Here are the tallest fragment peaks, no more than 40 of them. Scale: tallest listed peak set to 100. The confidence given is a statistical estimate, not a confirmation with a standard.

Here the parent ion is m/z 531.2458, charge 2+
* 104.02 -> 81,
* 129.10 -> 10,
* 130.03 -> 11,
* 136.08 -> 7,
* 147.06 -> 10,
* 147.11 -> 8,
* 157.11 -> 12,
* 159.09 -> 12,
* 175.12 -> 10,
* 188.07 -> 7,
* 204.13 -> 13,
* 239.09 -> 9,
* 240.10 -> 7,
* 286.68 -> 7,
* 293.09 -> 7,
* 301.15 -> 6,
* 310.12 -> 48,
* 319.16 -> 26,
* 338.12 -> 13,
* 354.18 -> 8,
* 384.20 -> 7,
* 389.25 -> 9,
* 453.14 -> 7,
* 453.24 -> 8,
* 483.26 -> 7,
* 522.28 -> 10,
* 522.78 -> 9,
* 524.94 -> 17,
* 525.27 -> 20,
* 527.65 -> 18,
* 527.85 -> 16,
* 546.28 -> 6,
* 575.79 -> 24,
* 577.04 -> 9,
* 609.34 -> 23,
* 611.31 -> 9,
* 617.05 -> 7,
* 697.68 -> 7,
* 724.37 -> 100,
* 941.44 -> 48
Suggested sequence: C[Propionamide]YDGYTLR (prob. 0.45) / something unlisted (prob. 0.55)
Observed mass: 1060.477 Da
Matched peaks:
* 104.02 -> 81 <?>,
* 129.10 -> 10 <?>,
* 130.03 -> 11 <?>,
* 136.08 -> 7 <imm Y>,
* 147.06 -> 10 <a1>,
* 147.11 -> 8 <?>,
* 157.11 -> 12 <y1-H2O>,
* 159.09 -> 12 <?>,
* 175.12 -> 10 <y1>,
* 188.07 -> 7 <?>,
* 204.13 -> 13 <?>,
* 239.09 -> 9 <?>,
* 240.10 -> 7 <?>,
* 286.68 -> 7 <?>,
* 293.09 -> 7 <?>,
* 301.15 -> 6 <?>,
* 310.12 -> 48 <a2>,
* 319.16 -> 26 <?>,
* 338.12 -> 13 <b2>,
* 354.18 -> 8 <?>,
* 384.20 -> 7 <?>,
* 389.25 -> 9 <y3>,
* 453.14 -> 7 <b3>,
* 453.24 -> 8 <?>,
* 483.26 -> 7 <?>,
* 522.28 -> 10 <?>,
* 522.78 -> 9 <?>,
* 524.94 -> 17 <?>,
* 525.27 -> 20 <?>,
* 527.65 -> 18 <?>,
* 527.85 -> 16 <?>,
* 546.28 -> 6 <?>,
* 575.79 -> 24 <?>,
* 577.04 -> 9 <?>,
* 609.34 -> 23 <y5>,
* 611.31 -> 9 <?>,
* 617.05 -> 7 <?>,
* 697.68 -> 7 <?>,
* 724.37 -> 100 <y6>,
* 941.44 -> 48 <?>

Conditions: The protease here was trypsin. Fragmentation technique: HCD.